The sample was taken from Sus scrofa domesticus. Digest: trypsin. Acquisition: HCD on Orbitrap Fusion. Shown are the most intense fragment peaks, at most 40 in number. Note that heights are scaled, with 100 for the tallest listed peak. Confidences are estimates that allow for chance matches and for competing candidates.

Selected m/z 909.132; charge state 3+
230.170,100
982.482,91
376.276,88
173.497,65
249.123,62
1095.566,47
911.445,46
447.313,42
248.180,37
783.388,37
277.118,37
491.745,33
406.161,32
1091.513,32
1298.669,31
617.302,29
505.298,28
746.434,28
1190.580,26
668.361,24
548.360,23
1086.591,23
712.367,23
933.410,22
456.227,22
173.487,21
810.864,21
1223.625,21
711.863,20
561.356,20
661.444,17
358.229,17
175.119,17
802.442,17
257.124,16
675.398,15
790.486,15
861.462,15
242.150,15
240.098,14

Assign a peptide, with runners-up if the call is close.
[TMT6plex]-QFYDQALQQAIVDDDANNAK[TMT6plex] [very strong, 99%]

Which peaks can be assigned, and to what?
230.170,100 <tag ion>
982.482,91 <b6>
376.276,88 <y1>
173.497,65 <?>
249.123,62 <?>
1095.566,47 <b7>
911.445,46 <b5>
447.313,42 <y2>
248.180,37 <?>
783.388,37 <b4>
277.118,37 <?>
491.745,33 <?>
406.161,32 <?>
1091.513,32 <y8>
1298.669,31 <?>
617.302,29 <?>
505.298,28 <b2>
746.434,28 <y5>
1190.580,26 <y9>
668.361,24 <b3>
548.360,23 <?>
1086.591,23 <?>
712.367,23 <?>
933.410,22 <?>
456.227,22 <?>
173.487,21 <?>
810.864,21 <?>
1223.625,21 <b8>
711.863,20 <?>
561.356,20 <y3>
661.444,17 <?>
358.229,17 <b1>
175.119,17 <?>
802.442,17 <?>
257.124,16 <internal QQ>
675.398,15 <y4>
790.486,15 <?>
861.462,15 <y6>
242.150,15 <internal LQ>
240.098,14 <?>

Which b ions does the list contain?
b1, b2, b3, b4, b5, b6, b7 and b8.

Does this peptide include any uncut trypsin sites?
Missed sites: 0.

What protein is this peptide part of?
Tetraspanin (CD81, A0A0B8RTU9), residues 125 to 144.